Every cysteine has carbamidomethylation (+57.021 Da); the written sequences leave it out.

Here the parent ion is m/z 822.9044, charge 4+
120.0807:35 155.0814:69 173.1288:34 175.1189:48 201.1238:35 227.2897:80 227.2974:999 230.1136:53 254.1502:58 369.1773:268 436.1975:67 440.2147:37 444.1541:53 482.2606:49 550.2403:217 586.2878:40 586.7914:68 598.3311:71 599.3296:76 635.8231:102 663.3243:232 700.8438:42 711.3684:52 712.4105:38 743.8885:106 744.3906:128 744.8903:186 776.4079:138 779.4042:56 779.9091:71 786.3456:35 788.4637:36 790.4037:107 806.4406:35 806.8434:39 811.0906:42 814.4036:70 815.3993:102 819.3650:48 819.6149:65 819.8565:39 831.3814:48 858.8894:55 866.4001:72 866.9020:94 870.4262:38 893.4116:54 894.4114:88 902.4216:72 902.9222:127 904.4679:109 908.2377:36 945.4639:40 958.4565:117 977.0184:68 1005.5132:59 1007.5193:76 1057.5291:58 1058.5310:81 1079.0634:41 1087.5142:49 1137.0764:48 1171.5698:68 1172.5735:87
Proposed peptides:
  DLRNVSTGDVNVEM(ox)NAAPGVDLTQLLNNM(ox)R - 0.99
Elemental formula: C134H226N42O50S2; Intensity explained: 49%; Organism: Homo sapiens; Observed mass: 3287.588 Da; Residues the ladder does not order: L2-V5, S6-D9, M14-A16, P18-L22, N28-M29
Ion assignments:
mz,ion
175.1189,y1 +R
436.1975,y3 +NM(ox)
550.2403,y4 +N
663.3243,y5 +L
776.4079,y6 +L
904.4679,y7 +Q
1005.5132,y8 +T
743.8885,y13^2+
779.4042,y14^2+ +A
945.4639,y17^2+ +M(ox)NA
1058.5310,y29^3+
598.3311,b5
958.4565,b9
1057.5291,b10 +V
1171.5698,b11 +N
586.2878,b11^2+
635.8231,b12^2+ +V
866.4001,b16^2+
599.3296,y5-CH4SO
712.4105,y6-CH4SO
893.4116,b17-NH3^2+
201.1238,a2
254.1502,internal PGV
369.1773,internal PGVD
482.2606,internal PGVDL
744.3906,y13^2+ 13C
744.8903,y13^2+ 13C2
779.9091,y14^2+ 13C
866.9020,b16^2+ 13C
1172.5735,b11 13C

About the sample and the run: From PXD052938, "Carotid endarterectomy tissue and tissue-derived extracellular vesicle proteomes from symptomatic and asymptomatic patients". This one is from Homo sapiens. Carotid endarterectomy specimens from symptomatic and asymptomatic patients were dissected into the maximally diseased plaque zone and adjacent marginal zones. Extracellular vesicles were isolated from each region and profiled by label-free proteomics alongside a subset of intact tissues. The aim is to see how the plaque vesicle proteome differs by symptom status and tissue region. Digestion: trypsin. Spectra were acquired by HCD fragmentation; the instrument was Orbitrap Exploris 480.